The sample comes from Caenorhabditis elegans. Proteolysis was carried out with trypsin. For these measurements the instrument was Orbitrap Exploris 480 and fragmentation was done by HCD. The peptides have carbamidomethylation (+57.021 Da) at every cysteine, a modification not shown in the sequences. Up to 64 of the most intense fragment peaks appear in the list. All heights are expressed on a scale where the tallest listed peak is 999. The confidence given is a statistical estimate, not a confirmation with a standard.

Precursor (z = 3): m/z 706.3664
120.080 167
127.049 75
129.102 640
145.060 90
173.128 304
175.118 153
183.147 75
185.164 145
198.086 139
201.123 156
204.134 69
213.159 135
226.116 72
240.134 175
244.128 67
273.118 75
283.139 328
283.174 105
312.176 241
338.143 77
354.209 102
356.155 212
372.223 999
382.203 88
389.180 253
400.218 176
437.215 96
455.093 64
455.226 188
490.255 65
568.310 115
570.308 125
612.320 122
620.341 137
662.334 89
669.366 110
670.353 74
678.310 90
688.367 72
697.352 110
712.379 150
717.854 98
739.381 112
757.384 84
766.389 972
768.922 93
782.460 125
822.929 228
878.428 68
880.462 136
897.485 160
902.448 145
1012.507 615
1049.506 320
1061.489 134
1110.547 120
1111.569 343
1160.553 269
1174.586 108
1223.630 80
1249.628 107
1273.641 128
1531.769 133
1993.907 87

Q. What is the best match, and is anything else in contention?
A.
1) GSAGTVLPGQSIFYMHVPAGK	0.99

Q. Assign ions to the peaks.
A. 372.223 y4+; 766.389 y14++; 129.102 y1-H2O+; 283.139 internal PGQ; 1049.506 y9+; 822.929 y15++; 356.155 b5-H2O+; 455.226 b6-H2O+; 120.080 imm. F; 902.448 y8+; 198.086 b3-H2O+; 1531.769 y14+; 568.310 b7-H2O+; 739.381 y7+; 1249.628 y11+; 354.209 y4-H2O+; 717.854 y13++; 145.060 b2+; 757.384 y14-H2O++; 127.049 b2-H2O+; 273.118 b4+; 226.116 internal PAG; 204.134 y2+

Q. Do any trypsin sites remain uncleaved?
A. None were missed.